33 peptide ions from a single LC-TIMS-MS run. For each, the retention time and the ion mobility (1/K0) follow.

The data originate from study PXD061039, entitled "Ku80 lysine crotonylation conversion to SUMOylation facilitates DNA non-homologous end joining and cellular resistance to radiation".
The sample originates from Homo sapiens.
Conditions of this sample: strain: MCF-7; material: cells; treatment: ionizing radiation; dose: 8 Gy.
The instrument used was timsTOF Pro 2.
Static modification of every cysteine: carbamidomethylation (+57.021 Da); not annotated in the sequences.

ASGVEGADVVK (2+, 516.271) RT 18.0 min; 1/K0 = 0.854
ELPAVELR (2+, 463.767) RT 29.7 min; 1/K0 = 0.851
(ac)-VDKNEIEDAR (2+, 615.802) RT 26.1 min; 1/K0 = 0.926
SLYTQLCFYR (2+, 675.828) RT 44.6 min; 1/K0 = 1.000
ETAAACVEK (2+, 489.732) RT 11.4 min; 1/K0 = 0.821
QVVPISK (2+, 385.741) RT 18.2 min; 1/K0 = 0.771
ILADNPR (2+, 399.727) RT 14.3 min; 1/K0 = 0.787
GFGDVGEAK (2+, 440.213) RT 19.5 min; 1/K0 = 0.804
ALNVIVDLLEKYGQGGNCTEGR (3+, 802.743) RT 49.5 min; 1/K0 = 1.049
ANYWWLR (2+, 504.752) RT 45.3 min; 1/K0 = 0.847
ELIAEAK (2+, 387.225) RT 18.2 min; 1/K0 = 0.776
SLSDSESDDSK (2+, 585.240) RT 10.6 min; 1/K0 = 0.895
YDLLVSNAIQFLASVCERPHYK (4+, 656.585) RT 58.6 min; 1/K0 = 0.899
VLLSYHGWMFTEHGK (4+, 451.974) RT 39.5 min; 1/K0 = 0.790
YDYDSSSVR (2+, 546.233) RT 16.6 min; 1/K0 = 0.868
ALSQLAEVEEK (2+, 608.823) RT 29.6 min; 1/K0 = 0.960
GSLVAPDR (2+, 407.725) RT 17.2 min; 1/K0 = 0.771
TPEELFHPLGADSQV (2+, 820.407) RT 45.0 min; 1/K0 = 1.075
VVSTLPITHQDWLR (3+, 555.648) RT 42.0 min; 1/K0 = 0.822
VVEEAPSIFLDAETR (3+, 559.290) RT 18.3 min; 1/K0 = 0.875
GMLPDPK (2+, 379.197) RT 23.8 min; 1/K0 = 0.755
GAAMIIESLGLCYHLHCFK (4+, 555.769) RT 50.7 min; 1/K0 = 0.847
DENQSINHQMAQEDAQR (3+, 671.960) RT 15.4 min; 1/K0 = 0.845
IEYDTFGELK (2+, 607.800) RT 37.6 min; 1/K0 = 0.941
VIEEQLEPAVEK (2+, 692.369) RT 28.8 min; 1/K0 = 1.027
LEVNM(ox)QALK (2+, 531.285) RT 26.3 min; 1/K0 = 0.879
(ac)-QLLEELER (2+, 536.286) RT 29.5 min; 1/K0 = 0.889
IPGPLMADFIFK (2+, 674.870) RT 58.4 min; 1/K0 = 1.012
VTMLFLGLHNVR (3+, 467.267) RT 46.1 min; 1/K0 = 0.827
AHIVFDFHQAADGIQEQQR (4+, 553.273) RT 35.0 min; 1/K0 = 0.847
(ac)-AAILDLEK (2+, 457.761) RT 25.4 min; 1/K0 = 0.888
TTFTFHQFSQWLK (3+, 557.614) RT 49.3 min; 1/K0 = 0.811
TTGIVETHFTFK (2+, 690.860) RT 33.8 min; 1/K0 = 1.014